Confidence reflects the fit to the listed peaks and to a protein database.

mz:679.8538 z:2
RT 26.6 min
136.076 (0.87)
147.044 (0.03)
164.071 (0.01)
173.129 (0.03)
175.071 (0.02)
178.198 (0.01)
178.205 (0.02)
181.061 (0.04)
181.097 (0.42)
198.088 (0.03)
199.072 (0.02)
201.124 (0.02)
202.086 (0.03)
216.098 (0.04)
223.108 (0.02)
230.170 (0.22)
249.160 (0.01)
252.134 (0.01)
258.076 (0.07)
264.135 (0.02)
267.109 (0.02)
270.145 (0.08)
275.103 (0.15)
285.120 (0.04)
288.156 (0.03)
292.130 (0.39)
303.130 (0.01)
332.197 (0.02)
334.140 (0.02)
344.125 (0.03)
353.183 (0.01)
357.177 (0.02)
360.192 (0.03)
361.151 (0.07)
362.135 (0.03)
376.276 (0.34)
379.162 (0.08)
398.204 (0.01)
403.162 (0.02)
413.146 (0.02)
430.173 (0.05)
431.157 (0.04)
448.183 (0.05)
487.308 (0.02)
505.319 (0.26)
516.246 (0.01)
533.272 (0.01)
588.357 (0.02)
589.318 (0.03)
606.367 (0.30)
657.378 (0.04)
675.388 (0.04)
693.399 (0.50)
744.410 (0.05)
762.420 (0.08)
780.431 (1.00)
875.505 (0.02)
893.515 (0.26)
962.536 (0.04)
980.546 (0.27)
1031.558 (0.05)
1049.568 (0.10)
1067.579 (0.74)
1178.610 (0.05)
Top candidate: YQSSLSSTEK[TMT6plex]
Est. probability: 99%
Theoretical neutral mass: 1357.6928 Da; Precursor mass error: +0.2 ppm; Explained intensity: 84%; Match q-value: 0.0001; Measured neutral mass: 1357.693 Da
Fragment annotation:
y5+: 780.431
immonium Y: 136.076
y8+: 1067.579
y4+: 693.399
b2+: 292.130
y1+: 376.276
y3+: 606.367
y7+: 980.546
y6+: 893.515
y2+: 505.319
tag ion: 230.170
b2-NH3+: 275.103
y8-H2O+: 1049.568
y5-H2O+: 762.420
b3+: 379.162
SSL-H2O internal: 270.145
b3-H2O+: 361.151
y9-NH3+: 1178.610
b4-H2O+: 448.183
QSS-H2O internal: 285.120
y4-H2O+: 675.388
QS internal: 216.098
y7-H2O+: 962.536
SSL internal: 288.156
b3-NH3+: 362.135
y9-H2O++: 589.318
SL-CO internal: 173.129
QS-H2O internal: 198.088
y2-H2O+: 487.308
a2+: 264.135
y6-H2O+: 875.505
SL internal: 201.124
y3-H2O+: 588.357
SS internal: 175.071
QSS internal: 303.130

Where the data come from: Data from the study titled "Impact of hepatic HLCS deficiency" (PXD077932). In terms of species, the sample is from Mus musculus. Conditions of this sample: run type: fraction series; material: liver; genotype: Hlcs floxed; time: 24 h fasted; tmt mix: eGFP-injected control and iCre-injected Hlcs liver knockout; fraction: 8. Protease: trypsin. Instrument = Orbitrap Fusion Lumos; fragmentation = HCD.